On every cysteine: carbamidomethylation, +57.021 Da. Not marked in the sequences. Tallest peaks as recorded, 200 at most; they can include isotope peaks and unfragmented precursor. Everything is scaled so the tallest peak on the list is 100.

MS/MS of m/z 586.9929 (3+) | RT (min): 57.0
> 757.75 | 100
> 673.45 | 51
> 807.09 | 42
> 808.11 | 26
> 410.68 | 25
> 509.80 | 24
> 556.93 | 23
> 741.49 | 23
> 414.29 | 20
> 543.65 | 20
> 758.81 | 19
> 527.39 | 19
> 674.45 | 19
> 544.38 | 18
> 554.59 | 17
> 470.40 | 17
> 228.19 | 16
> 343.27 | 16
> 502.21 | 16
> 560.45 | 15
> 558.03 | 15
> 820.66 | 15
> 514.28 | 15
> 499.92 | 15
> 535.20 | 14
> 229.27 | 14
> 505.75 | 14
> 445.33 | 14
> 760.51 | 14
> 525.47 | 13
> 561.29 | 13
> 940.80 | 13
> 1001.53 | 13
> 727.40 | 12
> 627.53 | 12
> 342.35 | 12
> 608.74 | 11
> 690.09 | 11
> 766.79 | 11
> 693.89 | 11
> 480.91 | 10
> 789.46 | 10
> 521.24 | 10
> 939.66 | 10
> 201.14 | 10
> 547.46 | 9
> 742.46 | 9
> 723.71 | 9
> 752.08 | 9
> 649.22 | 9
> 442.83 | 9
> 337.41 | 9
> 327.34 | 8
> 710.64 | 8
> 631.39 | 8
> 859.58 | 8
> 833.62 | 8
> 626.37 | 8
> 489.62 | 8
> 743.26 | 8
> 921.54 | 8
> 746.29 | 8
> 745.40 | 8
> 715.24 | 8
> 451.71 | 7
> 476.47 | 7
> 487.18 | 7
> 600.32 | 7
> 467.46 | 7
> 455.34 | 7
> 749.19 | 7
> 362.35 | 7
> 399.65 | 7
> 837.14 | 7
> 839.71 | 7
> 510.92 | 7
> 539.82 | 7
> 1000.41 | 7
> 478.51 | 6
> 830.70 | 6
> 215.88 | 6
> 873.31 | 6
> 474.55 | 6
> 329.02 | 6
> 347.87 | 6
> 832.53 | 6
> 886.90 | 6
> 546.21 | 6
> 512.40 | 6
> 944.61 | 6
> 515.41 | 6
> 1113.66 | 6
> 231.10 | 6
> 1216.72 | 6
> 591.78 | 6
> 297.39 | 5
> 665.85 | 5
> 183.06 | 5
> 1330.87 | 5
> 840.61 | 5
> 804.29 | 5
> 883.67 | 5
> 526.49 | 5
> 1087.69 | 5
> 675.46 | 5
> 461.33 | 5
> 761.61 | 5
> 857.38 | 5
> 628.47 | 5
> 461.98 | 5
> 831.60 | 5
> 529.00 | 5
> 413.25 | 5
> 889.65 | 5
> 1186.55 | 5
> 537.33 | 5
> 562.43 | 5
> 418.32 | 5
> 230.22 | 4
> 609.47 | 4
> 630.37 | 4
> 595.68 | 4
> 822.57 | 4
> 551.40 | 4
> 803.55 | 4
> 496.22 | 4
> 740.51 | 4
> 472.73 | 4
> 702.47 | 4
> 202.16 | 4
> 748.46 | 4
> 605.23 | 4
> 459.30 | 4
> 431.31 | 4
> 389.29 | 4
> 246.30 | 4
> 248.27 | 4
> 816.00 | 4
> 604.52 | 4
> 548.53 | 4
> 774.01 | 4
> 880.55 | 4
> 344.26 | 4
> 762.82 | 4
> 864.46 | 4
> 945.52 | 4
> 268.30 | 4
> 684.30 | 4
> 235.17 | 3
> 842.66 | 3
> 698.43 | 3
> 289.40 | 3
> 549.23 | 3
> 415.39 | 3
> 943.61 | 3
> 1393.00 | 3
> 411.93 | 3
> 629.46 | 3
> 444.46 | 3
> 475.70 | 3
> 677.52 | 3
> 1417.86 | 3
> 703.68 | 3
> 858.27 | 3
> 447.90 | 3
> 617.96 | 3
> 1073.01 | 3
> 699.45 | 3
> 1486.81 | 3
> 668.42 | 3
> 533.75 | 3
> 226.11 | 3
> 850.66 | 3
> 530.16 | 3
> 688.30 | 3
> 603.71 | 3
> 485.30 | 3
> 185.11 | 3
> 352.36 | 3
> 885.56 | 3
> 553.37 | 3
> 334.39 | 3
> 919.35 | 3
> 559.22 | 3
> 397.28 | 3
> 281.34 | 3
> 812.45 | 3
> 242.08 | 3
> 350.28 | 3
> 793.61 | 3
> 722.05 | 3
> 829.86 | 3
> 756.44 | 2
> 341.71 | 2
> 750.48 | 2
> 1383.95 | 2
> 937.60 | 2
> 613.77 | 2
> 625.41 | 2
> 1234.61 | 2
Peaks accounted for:
y2 246.30
y4 445.33
y5 560.45
y6 673.45
y6++ 337.41
y7 820.66
y9++ 509.80
y11 1234.61
y14++ 766.79
b2 228.19
b5 525.47
b6 626.37
b7 741.49
b9 939.66
b9++ 470.40
b14++ 757.75
b15++ 807.09
b5 isotope 526.49
b7 isotope 742.46
Candidates:
- KVPSITDPTFIDQAVK (prob. 99%)
Mods: none; Molecular formula: C80H131N19O25; Calculated mass: 1757.9564 Da; Cleavages seen: 10 of 15; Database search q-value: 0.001; Neutral mass: 1757.957 Da; Specificity: one end was not made by the enzyme

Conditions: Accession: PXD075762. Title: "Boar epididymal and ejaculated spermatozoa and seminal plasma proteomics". The sample comes from Sus scrofa domesticus. Sample details: strain: Pietrain; material: epididymal spermatozoa; health: mature fertile; fraction: gel band 14; extract: SDS extraction, SDS-PAGE in-gel tryptic digest. The digestion used trypsin. Instrument = LTQ Orbitrap Velos; fragmentation = CID. Expect fragment mass errors of up to 0.5 m/z.